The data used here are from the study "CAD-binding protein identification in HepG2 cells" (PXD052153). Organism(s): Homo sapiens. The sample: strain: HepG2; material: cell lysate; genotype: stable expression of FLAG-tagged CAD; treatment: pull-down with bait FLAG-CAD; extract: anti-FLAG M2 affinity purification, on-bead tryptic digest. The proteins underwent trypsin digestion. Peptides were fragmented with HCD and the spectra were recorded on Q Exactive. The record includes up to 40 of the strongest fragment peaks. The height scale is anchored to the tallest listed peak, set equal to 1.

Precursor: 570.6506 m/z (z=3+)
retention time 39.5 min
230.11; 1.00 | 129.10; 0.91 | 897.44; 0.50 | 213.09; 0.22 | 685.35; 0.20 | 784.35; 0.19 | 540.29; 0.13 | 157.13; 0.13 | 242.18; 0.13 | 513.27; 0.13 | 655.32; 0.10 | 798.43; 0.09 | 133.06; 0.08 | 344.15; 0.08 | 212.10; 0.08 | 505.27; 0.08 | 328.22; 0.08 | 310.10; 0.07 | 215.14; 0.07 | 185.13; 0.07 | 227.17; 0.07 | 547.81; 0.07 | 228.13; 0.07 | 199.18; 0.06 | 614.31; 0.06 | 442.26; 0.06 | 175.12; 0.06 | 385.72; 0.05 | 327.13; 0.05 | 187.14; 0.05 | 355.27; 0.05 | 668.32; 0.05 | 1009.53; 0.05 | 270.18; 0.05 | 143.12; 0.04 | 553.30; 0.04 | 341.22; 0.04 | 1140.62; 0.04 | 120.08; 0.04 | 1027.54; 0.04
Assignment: ALKEENIQTLLINPN, probability 99%
Modifications: none
Formula: C75H128N20O25
Precursor mass error: -3.5 ppm
Matched intensity: 54%
Species: Homo sapiens
Precursor neutral mass: 1708.930 Da
Termini: one end was not made by the enzyme
Annotation:
230.11; 1.00 <y_2> | 129.10; 0.91 <?> | 897.44; 0.50 <?> | 213.09; 0.22 <y_2-NH3> | 685.35; 0.20 <b_6> | 784.35; 0.19 <?> | 540.29; 0.13 <?> | 157.13; 0.13 <a_2> | 242.18; 0.13 <int. LK> | 513.27; 0.13 <?> | 655.32; 0.10 <?> | 798.43; 0.09 <b_7> | 133.06; 0.08 <y_1> | 344.15; 0.08 <y_3> | 212.10; 0.08 <y_2-H2O> | 505.27; 0.08 <b_9-H2O^2> | 328.22; 0.08 <int. TLL> | 310.10; 0.07 <?> | 215.14; 0.07 <int. TL> | 185.13; 0.07 <b_2> | 227.17; 0.07 <int. LL> | 547.81; 0.07 <?> | 228.13; 0.07 <int. NI> | 199.18; 0.06 <int. LL-CO> | 614.31; 0.06 <?> | 442.26; 0.06 <b_4> | 175.12; 0.06 <?> | 385.72; 0.05 <?> | 327.13; 0.05 <y_3-NH3> | 187.14; 0.05 <int. TL-CO> | 355.27; 0.05 <?> | 668.32; 0.05 <b_6-NH3> | 1009.53; 0.05 <b_9-H2O> | 270.18; 0.05 <?> | 143.12; 0.04 <?> | 553.30; 0.04 <b_5-H2O> | 341.22; 0.04 <int. LIN> | 1140.62; 0.04 <b_10> | 120.08; 0.04 <?> | 1027.54; 0.04 <b_9>